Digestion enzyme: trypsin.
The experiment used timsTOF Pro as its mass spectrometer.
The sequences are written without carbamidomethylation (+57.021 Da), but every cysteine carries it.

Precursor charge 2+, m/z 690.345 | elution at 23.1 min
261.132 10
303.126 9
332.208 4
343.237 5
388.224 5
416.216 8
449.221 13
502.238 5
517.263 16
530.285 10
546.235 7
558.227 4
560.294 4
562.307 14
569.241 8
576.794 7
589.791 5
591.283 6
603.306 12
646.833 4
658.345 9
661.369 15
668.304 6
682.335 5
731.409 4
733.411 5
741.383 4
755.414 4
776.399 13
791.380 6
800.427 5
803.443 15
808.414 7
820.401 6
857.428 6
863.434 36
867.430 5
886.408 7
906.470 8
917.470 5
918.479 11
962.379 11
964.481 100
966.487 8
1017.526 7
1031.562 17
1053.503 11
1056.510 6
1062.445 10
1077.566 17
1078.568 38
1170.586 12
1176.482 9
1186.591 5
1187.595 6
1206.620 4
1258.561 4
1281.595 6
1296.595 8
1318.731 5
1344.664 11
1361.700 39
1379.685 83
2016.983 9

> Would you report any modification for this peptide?
No, there is none to report.

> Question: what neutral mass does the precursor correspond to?
Taking the proton mass 1.00728 off the m/z and then multiplying by 2 gives 1378.675 Da.

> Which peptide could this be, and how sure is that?
SSQITSDVIGNMK (99%)

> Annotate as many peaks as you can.
  964.481 y9
  1379.685 precursor
  863.434 y8
  1077.566 y10
  517.263 b5
  661.369 y6
  562.307 y5
  449.221 y4
  776.399 y7
  530.285 y10-H2O++
  416.216 b4
  388.224 a4
  646.833 y12++

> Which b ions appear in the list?
b4 and b5.